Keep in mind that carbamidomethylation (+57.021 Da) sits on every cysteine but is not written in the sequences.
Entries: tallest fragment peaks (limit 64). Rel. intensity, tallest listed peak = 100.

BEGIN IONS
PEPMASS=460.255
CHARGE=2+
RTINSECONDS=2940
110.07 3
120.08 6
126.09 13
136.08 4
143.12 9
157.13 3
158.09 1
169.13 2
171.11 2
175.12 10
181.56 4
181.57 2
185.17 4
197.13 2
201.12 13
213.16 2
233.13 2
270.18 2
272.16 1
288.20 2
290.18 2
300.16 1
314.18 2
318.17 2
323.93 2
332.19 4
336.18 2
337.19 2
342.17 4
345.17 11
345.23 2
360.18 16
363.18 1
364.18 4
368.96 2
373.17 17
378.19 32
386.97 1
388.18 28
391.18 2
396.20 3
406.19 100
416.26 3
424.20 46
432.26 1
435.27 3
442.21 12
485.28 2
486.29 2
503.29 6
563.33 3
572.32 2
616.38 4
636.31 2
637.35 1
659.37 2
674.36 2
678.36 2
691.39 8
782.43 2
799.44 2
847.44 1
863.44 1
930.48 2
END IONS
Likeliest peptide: DIQQFIR [0.90]
Modified residues: none
Theoretical neutral mass: 918.4923 Da
Backbone bonds with an ion: 5 of 6
Protein: Dynein heavy chain, cytoplasmic (DYN1, P36022)
Location: 3153-3159
Fragment assignments:
mz,ion
175.12,y1
288.20,y2
435.27,y3
563.33,y4
691.39,y5
158.09,y1-NH3
674.36,y5-NH3
201.12,a2
120.08,imm(F)

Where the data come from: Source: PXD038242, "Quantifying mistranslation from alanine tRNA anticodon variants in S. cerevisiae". Origin (species): Saccharomyces cerevisiae. The sample: material: cells; medium: medium lacking leucine and uracil. Proteins were cut into peptides with trypsin. The instrument was Orbitrap Eclipse, and the fragmentation method was HCD.